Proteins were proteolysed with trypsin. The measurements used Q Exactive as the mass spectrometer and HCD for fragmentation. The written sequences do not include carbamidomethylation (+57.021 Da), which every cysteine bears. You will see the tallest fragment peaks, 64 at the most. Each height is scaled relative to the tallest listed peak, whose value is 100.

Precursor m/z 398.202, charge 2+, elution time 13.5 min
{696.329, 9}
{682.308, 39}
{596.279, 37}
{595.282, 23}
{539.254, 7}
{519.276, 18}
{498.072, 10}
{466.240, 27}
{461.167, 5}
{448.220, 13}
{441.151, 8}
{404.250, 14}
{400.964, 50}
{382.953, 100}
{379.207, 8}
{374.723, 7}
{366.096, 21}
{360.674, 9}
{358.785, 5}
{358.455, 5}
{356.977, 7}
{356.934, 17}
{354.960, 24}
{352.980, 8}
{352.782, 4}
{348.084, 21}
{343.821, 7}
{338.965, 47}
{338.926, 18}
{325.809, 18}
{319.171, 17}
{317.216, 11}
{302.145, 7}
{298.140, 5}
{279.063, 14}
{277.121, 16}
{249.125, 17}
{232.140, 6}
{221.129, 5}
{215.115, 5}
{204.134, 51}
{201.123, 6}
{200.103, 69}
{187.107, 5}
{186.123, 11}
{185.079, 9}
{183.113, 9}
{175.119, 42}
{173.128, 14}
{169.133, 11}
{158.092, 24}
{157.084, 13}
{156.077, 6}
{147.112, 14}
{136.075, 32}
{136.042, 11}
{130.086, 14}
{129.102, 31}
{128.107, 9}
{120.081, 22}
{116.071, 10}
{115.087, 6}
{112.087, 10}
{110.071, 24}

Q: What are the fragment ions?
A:
y1-H2O: 129.10
y1-NH3: 130.09
y1: 147.11
y2-H2O: 186.12
y2-NH3: 187.11
y2: 204.13
a2: 249.13
b2: 277.12
y3: 317.22
y4: 404.25
b4-H2O: 461.17
y5: 519.28
y6: 682.31

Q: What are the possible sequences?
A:
* LM[Dioxidation]DSIGK (90%)

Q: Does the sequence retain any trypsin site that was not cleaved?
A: None.

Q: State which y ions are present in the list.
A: y1, y2, y3, y4, y5 and y6.